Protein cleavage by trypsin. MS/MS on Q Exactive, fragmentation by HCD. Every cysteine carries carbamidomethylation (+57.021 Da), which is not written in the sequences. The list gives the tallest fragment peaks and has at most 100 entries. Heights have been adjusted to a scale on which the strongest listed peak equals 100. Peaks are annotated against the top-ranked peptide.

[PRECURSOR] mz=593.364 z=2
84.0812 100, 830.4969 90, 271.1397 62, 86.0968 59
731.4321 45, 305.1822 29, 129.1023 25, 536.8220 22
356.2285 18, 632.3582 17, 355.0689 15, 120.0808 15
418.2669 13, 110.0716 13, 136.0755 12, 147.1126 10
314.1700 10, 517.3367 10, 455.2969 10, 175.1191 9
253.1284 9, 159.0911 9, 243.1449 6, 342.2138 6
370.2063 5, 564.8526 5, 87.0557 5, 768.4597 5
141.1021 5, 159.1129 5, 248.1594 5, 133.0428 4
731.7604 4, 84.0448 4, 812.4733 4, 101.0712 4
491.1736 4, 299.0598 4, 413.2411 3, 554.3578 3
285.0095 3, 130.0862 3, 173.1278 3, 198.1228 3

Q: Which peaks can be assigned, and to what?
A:
147.1126: y1
248.1594: y2
305.1822: y3
418.2669: y4
517.3367: y5
632.3582: y6
731.4321: y7
830.4969: y8
536.8220: y9 2+
356.2285: b2
455.2969: b3
554.3578: b4
768.4597: b6
129.1023: y1-H2O
130.0862: y1-NH3
314.1700: internal-VVD
342.2138: internal-K(gg)V
413.2411: internal-VVDV
84.0812: K-NH3 immonium
86.0968: L/I immonium

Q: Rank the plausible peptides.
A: LK(gg)VVDVIGTK
Confidence: 0.99

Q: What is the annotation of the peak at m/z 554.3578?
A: m/z 554.3578 is assigned as b4, that is, the first 4 residues (LKVV), charge 1+.

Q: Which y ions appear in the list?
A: y1, y2, y3, y4, y5, y6, y7, y8 and y9.

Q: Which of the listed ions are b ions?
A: b2, b3, b4 and b6.